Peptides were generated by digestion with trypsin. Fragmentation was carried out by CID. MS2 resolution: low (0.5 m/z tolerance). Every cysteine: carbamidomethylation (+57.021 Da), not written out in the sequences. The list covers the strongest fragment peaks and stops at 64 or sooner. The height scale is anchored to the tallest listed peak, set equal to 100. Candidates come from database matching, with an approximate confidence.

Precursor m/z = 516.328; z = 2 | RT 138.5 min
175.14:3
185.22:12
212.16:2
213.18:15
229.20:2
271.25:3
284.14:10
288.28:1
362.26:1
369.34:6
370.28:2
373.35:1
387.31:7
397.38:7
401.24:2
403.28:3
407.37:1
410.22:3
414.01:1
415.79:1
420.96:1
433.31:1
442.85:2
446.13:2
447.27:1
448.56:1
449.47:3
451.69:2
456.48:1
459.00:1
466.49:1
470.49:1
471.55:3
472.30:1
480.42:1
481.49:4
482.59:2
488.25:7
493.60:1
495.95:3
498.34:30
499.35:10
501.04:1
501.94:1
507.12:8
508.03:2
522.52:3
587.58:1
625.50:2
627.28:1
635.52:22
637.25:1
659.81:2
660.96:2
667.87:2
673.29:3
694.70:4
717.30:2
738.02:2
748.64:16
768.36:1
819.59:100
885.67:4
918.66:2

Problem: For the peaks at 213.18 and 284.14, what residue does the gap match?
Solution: It works out to 70.96, which fits alanine (A) (residue mass 71.04).

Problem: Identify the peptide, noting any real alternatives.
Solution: LVAILDFLK, 0.99

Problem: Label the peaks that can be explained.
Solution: 819.59 = y7+, 635.52 = y5+, 748.64 = y6+, 213.18 = b2+, 185.22 = a2+, 284.14 = b3+, 397.38 = b4+, 369.34 = a4+, 885.67 = b8+, 522.52 = y4+